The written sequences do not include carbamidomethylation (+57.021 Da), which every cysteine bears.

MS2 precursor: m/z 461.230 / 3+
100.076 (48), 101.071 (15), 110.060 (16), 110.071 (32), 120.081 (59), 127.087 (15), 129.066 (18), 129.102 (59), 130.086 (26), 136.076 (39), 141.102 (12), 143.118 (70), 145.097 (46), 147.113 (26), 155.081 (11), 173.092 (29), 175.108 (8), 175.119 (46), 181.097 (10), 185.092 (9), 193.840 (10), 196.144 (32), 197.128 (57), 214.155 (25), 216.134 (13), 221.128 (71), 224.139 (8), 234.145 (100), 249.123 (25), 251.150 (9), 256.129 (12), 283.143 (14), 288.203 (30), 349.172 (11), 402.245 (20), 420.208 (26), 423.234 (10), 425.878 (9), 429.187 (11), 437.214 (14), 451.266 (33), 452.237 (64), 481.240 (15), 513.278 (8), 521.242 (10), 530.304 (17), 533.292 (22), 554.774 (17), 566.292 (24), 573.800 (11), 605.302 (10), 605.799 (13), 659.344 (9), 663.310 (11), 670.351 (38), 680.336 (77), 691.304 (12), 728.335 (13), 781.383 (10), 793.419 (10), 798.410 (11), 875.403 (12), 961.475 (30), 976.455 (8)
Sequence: ATTFYQHLADSK
Match probability: 99%
Modified residues: none; Chemical formula: C62H92N16O20; Calculated monoisotopic mass: 1380.6674 Da; Bonds covered: 10 of 11; Protein's organism: Homo sapiens; Stretches of unproven order: A1-T2
Peak labels:
- 101.07: imm(Q)
- 110.07: imm(H)
- 120.08: imm(F)
- 129.10: y1-H2O
- 130.09: y1-NH3
- 136.08: imm(Y)
- 145.10: a2
- 147.11: y1
- 155.08: b2-H2O
- 173.09: b2
- 216.13: y2-H2O
- 234.15: y2
- 256.13: b3-H2O
- 349.17: y3
- 420.21: y4
- 429.19: internal-YQH
- 437.21: internal-HLAD
- 481.24: y8²⁺
- 533.29: y5
- 554.77: y9²⁺
- 605.30: y10²⁺
- 605.80: y10²⁺ M+1
- 670.35: y6
- 781.38: y7-NH3
- 798.41: y7
- 961.48: y8

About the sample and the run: The origin of the sample is Homo sapiens. Conditions of this sample: extract: depleted plasma, basic reversed-phase peptide fraction; fraction: 6. Fragmentation used: HCD.